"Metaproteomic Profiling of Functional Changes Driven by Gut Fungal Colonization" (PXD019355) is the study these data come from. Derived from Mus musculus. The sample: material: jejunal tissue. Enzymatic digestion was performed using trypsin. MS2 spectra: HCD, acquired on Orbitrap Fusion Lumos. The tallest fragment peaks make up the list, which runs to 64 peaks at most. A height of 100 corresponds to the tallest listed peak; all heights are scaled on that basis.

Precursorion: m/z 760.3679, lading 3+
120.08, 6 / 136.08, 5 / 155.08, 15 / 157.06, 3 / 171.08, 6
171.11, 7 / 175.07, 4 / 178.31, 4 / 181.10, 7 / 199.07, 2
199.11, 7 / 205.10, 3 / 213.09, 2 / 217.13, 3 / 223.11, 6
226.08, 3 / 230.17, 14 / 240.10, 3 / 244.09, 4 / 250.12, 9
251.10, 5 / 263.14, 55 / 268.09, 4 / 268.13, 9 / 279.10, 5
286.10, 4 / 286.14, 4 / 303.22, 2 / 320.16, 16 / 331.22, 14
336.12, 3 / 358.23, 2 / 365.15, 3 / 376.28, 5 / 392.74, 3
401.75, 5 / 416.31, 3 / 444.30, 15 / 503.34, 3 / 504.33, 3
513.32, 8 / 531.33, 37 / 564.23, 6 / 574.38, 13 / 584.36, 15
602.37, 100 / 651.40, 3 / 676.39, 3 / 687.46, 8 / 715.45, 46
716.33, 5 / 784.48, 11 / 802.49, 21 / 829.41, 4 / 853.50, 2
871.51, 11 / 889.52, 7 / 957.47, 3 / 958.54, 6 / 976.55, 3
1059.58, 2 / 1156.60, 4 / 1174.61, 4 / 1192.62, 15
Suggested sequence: (tmt)-TLSAISSSTDPTSYDGFGPF, 0.99
Formula: C99[13C]4H152N21[15N]O36
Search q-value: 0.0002
From protein: Ornithine aminotransferase, mitochondrial (Oat, P29758)
Location: 181-200
Species: Mus musculus
Measured neutral mass: 2278.082 Da
Fragment matches:
  602.37 b4
  263.14 y2
  715.45 b5
  531.33 b3
  802.49 b6
  320.16 y3
  444.30 b2
  155.08 internal GP
  1192.62 b10
  584.36 b4-18
  230.17 cleaved tag
  331.22 b1
  574.38 a4
  784.48 b6-18
  871.51 b7-18
  268.13 internal PTS-18
  687.46 a5
  513.32 b3-18
  181.10 internal PT-18
  199.11 internal PT
  889.52 b7
  171.11 internal PT-28
  120.08 imm(F)
  223.11 internal SY-28
  958.54 b8-18
  564.23 internal PTSYD
  136.08 imm(Y)
  251.10 internal SY
  279.10 internal YD
  1174.61 b10-18
  175.07 internal SS
  286.14 internal PTS
  503.34 a3
  416.31 a2
  157.06 internal SS-18
  336.12 internal YDG
  976.55 b8
  205.10 internal GF
  303.22 a1
  1059.58 b9-18
  213.09 internal DP